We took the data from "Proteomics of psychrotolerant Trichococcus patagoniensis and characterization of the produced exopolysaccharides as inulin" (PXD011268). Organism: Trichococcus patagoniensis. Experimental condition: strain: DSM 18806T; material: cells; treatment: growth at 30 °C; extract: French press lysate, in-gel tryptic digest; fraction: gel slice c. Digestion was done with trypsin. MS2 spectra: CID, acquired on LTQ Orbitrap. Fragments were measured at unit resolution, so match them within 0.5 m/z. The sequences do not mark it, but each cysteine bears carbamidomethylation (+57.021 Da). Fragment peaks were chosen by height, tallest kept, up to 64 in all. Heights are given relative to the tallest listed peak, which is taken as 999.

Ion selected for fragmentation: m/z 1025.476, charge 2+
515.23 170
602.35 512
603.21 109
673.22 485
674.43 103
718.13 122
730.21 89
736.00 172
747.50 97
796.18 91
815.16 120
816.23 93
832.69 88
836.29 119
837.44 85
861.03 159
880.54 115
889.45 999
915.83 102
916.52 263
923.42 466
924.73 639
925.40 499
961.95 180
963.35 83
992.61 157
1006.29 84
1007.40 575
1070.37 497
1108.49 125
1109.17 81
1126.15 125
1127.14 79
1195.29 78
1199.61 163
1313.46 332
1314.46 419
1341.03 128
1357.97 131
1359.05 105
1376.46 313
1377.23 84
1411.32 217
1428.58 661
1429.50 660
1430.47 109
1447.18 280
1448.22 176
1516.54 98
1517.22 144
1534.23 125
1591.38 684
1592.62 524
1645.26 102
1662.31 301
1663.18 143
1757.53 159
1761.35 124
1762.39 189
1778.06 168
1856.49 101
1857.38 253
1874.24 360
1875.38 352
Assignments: [(889.45, "y14++"), (1591.38, "y13+"), (1428.58, "y12+"), (1429.50, "y12+ M+1"), (924.73, "y15++"), (602.35, "y5+"), (1070.37, "y9+"), (673.22, "y6+"), (923.42, "y8+"), (1313.46, "y11+"), (1376.46, "b11+"), (1662.31, "b14+"), (736.00, "b6+"), (515.23, "y4+"), (1199.61, "y10+"), (1757.53, "b15-H2O+"), (1663.18, "b14+ M+1"), (1126.15, "b9+"), (1534.23, "b13+"), (718.13, "b6-H2O+"), (836.29, "y7+"), (1516.54, "b13-H2O+"), (796.18, "y13++"), (1109.17, "b9-NH3+"), (1127.14, "b9+ M+1"), (1195.29, "b10-H2O+")]
Potential peptides:
- TVAWYDNEM[+15.9949]SYASQLVR with an M+1 precursor, probability 0.90
Mods: oxidation on M9; Elemental formula: C90H133N23O30S; Matched intensity: 54%; Backbone bonds with an ion: 13 of 16; Protein: Glyceraldehyde-3-phosphate dehydrogenase (C8U37_105161, A0A2T5IN64); Location: 309-325; Organism: Trichococcus patagoniensis; Measured neutral mass: 2048.937 Da (M+1 peak); Order not fixed by the main ion series: T1-V2, L15-R17